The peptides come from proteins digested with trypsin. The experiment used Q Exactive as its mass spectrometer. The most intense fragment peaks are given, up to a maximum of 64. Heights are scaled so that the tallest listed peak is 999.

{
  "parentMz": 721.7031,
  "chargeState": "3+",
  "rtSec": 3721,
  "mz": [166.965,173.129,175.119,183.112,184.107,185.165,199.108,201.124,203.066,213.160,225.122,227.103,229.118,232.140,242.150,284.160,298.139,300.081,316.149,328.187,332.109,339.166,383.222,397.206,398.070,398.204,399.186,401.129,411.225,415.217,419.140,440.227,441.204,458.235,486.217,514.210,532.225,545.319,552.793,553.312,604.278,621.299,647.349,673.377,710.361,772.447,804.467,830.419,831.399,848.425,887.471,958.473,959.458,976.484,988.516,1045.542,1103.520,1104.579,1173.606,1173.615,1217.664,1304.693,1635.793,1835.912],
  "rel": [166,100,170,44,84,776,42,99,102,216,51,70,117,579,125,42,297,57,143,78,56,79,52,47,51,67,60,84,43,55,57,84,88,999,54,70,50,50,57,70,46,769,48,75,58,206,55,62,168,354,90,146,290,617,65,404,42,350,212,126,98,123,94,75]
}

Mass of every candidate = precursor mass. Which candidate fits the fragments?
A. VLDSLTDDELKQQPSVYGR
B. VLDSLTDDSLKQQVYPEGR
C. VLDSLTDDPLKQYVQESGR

The answer is B. Totals of matched b and y ions: 9 for A, 16 for B and 9 for C.

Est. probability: 0.99
Ion assignments:
  173.13 internal SL-CO
  175.12 y1
  183.11 internal SL-H2O
  185.17 a2
  199.11 internal PE-CO
  201.12 internal SL
  203.07 internal DS
  213.16 b2
  227.10 internal PE
  229.12 internal LD
  232.14 y2
  298.14 internal LDS-H2O
  316.15 internal LDS
  328.19 b3
  332.11 internal TDD
  397.21 b4-H2O
  415.22 b4
  419.14 internal TDDS
  440.23 y4-H2O
  441.20 y4-NH3
  458.24 y4
  552.79 y9++
  604.28 y5-NH3
  621.30 y5
  710.36 y12++
  830.42 y7-H2O
  831.40 y7-NH3
  848.43 y7
  958.47 y8-H2O
  959.46 y8-NH3
  976.48 y8
  1104.58 y9
  1217.66 y10
  1304.69 y11
  1635.79 y14
  1835.91 y16